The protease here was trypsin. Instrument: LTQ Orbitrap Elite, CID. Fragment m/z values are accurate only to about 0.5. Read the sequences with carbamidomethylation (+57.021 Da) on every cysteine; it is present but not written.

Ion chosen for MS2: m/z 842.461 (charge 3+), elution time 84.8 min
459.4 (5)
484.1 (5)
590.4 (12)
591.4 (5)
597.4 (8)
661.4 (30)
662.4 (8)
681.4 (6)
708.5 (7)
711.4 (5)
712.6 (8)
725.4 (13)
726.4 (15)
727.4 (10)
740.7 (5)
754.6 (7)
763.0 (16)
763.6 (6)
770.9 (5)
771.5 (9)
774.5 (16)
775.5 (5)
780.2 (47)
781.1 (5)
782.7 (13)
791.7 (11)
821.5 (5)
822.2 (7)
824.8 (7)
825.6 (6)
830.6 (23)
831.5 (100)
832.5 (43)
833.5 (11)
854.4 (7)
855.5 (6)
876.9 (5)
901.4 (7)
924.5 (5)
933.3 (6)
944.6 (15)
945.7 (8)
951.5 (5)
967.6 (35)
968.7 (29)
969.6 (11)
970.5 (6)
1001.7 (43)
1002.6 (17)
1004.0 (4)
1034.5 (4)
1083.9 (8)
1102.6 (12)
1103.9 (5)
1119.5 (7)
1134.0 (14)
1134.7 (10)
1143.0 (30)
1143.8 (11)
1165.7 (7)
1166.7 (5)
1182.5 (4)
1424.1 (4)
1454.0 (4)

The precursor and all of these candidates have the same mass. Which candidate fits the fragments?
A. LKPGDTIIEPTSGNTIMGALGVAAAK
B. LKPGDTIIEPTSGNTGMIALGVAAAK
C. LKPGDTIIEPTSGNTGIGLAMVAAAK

Select C (LKPGDTIIEPTSGNTGIGLAMVAAAK). b and y ions that find a matching peak: 16 for A, 18 for B and 25 for C.

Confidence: very strong
Ions assigned: y5 at 459.4, y6 at 590.4, y7 at 661.4, y8 at 774.5, y9 at 831.5, y10 at 944.6, y11 at 1001.7, y12 at 1102.6, y17^2+ at 780.2, y24^2+ at 1143.0, b7 at 725.4, b9 at 967.6, b11 at 1165.7, b14^2+ at 712.6, b15^2+ at 763.0, b16^2+ at 791.7, b19^2+ at 933.3, b22^2+ at 1083.9, b7-NH3 at 708.5, b8-NH3 at 821.5, y6 M+1 at 591.4, y7 M+1 at 662.4, y8 M+1 at 775.5, y9 M+1 at 832.5, y10 M+1 at 945.7, y11 M+1 at 1002.6, b11 M+1 at 1166.7